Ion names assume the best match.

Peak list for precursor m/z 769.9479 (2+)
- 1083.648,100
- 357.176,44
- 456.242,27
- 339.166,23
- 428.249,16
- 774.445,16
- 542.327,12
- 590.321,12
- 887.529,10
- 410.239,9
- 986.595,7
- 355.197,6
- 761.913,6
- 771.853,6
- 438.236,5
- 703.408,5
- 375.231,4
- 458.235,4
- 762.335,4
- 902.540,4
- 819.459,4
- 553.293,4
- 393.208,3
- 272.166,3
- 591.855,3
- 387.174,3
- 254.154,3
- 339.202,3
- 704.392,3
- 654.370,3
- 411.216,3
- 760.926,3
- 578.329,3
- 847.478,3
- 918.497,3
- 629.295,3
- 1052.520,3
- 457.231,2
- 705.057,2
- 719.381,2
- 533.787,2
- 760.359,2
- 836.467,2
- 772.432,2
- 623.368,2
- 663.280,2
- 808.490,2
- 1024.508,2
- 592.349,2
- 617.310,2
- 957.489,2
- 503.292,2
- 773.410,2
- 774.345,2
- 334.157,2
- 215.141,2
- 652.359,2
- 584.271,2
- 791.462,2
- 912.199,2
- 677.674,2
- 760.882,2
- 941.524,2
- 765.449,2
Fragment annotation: 375.231 [y3 +LSR], 503.292 [y4 +Q], 590.321 [y5 +S], 703.408 [y6 +L], 774.445 [y7 +A], 887.529 [y8 +I], 986.595 [y9 +V], 1083.648 [y10 +P], 542.327 [y10^2], 591.855 [y11^2 +V], 357.176 [b3 +ELN], 456.242 [b4 +V], 553.293 [b5 +P], 652.359 [b6 +V], 765.449 [b7 +I], 339.166 [b3-H2O], 438.236 [b4-H2O], 819.459 [b8-NH3], 215.141 [a2], 428.249 [a4], 410.239 [int(NVPV)]
Best candidate: ELNVPVIALSQLSR [confident]
PTMs: none
Molecular formula: C68H119N19O21
Share of listed intensity explained: 72%
Backbone bonds with an ion: 9 of 13
Neutral mass: 1537.881 Da
Order not shown by the fragments: E1-N3, L12-R14

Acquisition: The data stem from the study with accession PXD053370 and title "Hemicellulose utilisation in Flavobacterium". The sample is from Flavobacterium sp. F52. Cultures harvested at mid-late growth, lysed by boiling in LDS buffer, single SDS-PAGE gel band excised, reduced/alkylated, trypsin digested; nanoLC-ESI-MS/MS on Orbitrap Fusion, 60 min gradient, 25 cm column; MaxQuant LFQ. Experimental condition: material: whole cells; medium: minimal A medium with glucose. Peptides were generated by digestion with trypsin. The instrument in this experiment was Orbitrap Fusion.